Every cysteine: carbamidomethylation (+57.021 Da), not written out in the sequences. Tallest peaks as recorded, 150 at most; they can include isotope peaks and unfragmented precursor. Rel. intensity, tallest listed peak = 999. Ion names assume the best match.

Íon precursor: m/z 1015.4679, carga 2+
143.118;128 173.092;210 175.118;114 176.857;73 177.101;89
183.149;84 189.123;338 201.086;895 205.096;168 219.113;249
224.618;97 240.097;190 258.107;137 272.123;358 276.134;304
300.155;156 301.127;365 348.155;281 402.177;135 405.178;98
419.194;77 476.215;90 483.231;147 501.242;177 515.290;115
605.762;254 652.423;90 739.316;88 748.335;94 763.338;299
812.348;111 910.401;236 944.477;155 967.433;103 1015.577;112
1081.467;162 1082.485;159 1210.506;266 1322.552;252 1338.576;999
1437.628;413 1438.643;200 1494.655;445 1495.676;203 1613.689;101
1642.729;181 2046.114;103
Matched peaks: y2 +AV (189.12) | b2 +YH (301.13) | b3 +T (402.18) | b4 +V (501.24) | b6 +FD (763.34) | b7 +F (910.40) | b8 +G (967.43) | b9 +N (1081.47) | b10 +E (1210.51) | b10(2+) (605.76) | b11 +Q (1338.58) | b12 +V (1437.63) | b13 +G (1494.66) | y3-H2O (300.16) | b4-H2O (483.23) | b13-NH3(2+) (739.32) | b14-H2O(2+) (812.35) | int. AE-CO (173.09) | int. FG-CO (177.10) | int. AE (201.09) | int. FG (205.10) | int. FA (219.11) | int. EQ-H2O (240.10) | int. EQ (258.11) | int. AEA (272.12) | int. GFA (276.13) | int. FAE (348.16) | int. GFAE (405.18) | b12 isotope (1438.64)
Putative peptide: YHTVFDFGNEQVGFAEAV, probability 99%
Modifications: none
Molecular formula: C94H128N22O29
Calculated monoisotopic mass: 2028.9218 Da
Precursor mass error: -0.3 ppm
Precursor neutral mass: 2028.921 Da
Stretches of unproven order: Y1-H2, F5-D6, F14-E16, A17-V18

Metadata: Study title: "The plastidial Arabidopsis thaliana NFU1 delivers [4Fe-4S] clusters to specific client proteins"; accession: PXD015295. Sample: Arabidopsis thaliana. Conditions of this sample: material: seedlings; time: 14 days; extract: anti-GFP co-immunoprecipitate. Protease for the digest: trypsin. The instrument in this experiment was Q Exactive. Fragment m/z values are singly charged equivalents where a charge could be assigned, and as recorded otherwise.